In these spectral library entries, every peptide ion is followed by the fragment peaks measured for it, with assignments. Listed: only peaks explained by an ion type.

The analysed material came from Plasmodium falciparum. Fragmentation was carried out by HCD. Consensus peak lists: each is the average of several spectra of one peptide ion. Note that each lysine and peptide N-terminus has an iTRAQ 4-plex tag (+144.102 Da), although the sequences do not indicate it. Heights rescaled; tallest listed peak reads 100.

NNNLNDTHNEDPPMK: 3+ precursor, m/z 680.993
102.055	4	immonium E
110.072	49	immonium H
145.109	10	tag ion
200.140	3	internal-NL-CO
202.083	5	internal-ND-CO
216.099	3	internal-NE-CO
226.083	4	internal-NE-H2O
228.135	5	internal-NL
229.094	12	internal-NN
230.078	8	internal-ND
239.115	7	internal-TH
244.094	4	internal-NE
252.111	5	internal-HN
259.153	8	b(1)
291.216	38	y(1)
308.686	7	y(4)(2+)
373.197	4	b(2)
422.258	7	y(2)
487.240	11	b(3)
496.181	6	internal-HNED
519.310	31	y(3)
534.256	6	b(8)(2+)
572.331	3	a(4)
591.277	8	b(9)(2+)
598.356	3	y(4)-H2O
600.325	10	b(4)
616.364	100	y(4)
655.799	4	b(10)(2+)
704.800	6	b(11)-NH3(2+)
713.313	12	b(11)(2+)
714.374	6	b(5)
715.367	3	b(5) isotope
812.370	4	b(6)-NH3
829.396	17	b(6)
912.435	6	b(7)-H2O
930.446	8	b(7)
974.479	3	y(7)
Posterior probability: 0.99